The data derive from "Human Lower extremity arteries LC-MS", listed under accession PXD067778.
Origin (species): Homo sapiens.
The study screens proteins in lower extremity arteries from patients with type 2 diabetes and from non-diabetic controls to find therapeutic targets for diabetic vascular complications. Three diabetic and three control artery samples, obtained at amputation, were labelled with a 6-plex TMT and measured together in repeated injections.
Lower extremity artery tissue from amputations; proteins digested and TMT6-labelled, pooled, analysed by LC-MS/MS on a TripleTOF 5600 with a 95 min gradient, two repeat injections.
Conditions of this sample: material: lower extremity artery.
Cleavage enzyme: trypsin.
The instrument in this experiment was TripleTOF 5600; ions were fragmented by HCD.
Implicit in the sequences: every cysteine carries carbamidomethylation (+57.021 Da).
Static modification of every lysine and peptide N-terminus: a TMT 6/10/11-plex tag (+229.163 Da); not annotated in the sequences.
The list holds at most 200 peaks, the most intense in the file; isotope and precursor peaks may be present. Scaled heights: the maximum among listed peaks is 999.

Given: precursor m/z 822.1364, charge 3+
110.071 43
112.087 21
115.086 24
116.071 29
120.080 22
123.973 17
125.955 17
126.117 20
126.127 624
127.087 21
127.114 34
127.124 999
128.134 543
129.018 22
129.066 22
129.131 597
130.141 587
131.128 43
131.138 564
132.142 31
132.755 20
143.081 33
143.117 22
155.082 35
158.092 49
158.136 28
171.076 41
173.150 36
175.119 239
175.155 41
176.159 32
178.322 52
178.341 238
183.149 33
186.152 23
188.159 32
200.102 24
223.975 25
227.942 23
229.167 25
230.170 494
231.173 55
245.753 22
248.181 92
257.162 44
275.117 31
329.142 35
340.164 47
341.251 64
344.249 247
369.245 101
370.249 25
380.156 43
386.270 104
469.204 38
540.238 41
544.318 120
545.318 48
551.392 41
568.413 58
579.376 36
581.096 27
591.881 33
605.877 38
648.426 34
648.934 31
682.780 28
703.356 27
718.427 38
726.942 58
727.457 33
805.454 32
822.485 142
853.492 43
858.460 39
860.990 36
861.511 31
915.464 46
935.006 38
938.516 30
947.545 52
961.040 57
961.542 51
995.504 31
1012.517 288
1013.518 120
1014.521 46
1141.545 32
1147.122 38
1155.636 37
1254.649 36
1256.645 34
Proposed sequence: RPIPCKLEPGGGAEAQAVR
Assignment confidence: 99%
PTMs: only the fixed ones
Elemental formula: C101[13C]8H184N30[15N]2O30S
Monoisotopic mass: 2463.3786 Da
Intensity explained: 71%
Backbone bonds with an ion: 7 of 18
Protein: Filamin-C (FLNC, Q14315)
Neutral mass: 2463.387 Da
Stretches of unproven order: P2-C5, L7-E8, G10-E14, A15-V18
Peak assignments: 112.087 is immonium R-17; 126.117 is reporter ion; 126.127 is reporter ion; 127.124 is reporter ion; 128.134 is reporter ion; 129.131 is reporter ion; 130.141 is reporter ion; 131.138 is reporter ion; 132.142 is reporter ion+i; 158.092 is y1-17; 175.119 is y1; 230.170 is whole tag; 231.173 is whole tag+i; 257.162 is y2-17; 329.142 is internal EAQ; 340.164 is internal PGGGA; 386.270 is b1; 469.204 is internal PGGGAE; 544.318 is y5; 545.318 is y5+i; 568.413 is a3; 579.376 is b3-17; 605.877 is b6^2; 718.427 is b8-17^2; 726.942 is b8^2; 853.492 is b5; 915.464 is y10; 961.040 is b14^2; 961.542 is b14^2+i; 1012.517 is y11; 1013.518 is y11+i; 1014.521 is y11+2i; 1254.649 is y13